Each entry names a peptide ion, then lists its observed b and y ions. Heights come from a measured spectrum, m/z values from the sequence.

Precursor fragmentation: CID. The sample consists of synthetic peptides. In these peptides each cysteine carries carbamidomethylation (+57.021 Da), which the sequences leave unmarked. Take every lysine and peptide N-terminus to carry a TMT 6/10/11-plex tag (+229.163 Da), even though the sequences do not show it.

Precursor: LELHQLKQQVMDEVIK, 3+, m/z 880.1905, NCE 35
588.428 17 y3
660.924 14 b7²⁺
724.953 21 b8²⁺
832.498 22 y5
838.495 57 y10²⁺
850.498 19 b5
895.036 40 y11²⁺
904.037 18 b11²⁺
959.066 24 y12²⁺
961.550 100 b12²⁺
963.582 79 b6
1026.072 38 b13²⁺
1027.595 32 y13²⁺
1062.607 39 y7
1075.606 28 b14²⁺
1084.137 19 y14²⁺
1132.148 17 b15²⁺
1148.659 14 y15²⁺
1190.665 12 y8
1318.724 11 y9
1320.840 7 b7
1448.899 3 b8
1676.026 4 b10
1789.066 1 y11
1922.093 3 b12

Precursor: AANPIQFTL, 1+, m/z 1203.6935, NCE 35
372.244 6 b2
486.287 48 b3
583.340 17 b4
696.424 47 b5
718.413 10 y6
824.483 100 b6
832.456 3 y7
971.551 99 b7
1072.599 81 b8